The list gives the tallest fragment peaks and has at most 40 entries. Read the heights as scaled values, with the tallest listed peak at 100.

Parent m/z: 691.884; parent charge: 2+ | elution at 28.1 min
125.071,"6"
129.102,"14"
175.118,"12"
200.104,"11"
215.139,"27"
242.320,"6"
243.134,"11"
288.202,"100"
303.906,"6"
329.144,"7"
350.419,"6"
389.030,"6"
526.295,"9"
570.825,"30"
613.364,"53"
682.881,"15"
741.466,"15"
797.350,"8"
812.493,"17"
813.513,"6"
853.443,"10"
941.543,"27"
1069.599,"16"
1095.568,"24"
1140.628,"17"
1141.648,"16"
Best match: EIAQEAKPLDIR
Estimated confidence: very strong
Formula: C60H103N17O20
Theoretical neutral mass: 1381.7565 Da
Share of listed intensity explained: 82%
Protein match: Formate--tetrahydrofolate ligase (fhs, A0A4P9C900)
Position in protein: 8-19
Neutral mass: 1381.753 Da
Termini: one end was not made by the enzyme
Order taken from the database: E1-I2, P8-D10
Annotated peaks: 288.202: y2; 613.364: y5; 570.825: y10^2; 215.139: a2; 941.543: y8; 1095.568: b10; 812.493: y7; 1140.628: y10; 1069.599: y9; 682.881: p-18^2; 741.466: y6; 175.118: y1; 200.104: int(AQ); 243.134: b2; 526.295: y9-18^2; 329.144: int(AQE)

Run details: The biological material was derived from Eubacterium maltosivorans. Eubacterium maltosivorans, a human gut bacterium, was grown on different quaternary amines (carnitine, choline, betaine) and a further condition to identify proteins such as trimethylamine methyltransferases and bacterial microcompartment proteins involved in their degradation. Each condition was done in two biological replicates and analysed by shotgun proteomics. The sample: material: cells; medium: basal medium with 2.5 g/L peptone and 2.5 g/L yeast extract; treatment: betaine; dose: 20 mM; time: late exponential phase. Digest: trypsin. The spectra come from Orbitrap Exploris 480, and fragmentation was by HCD.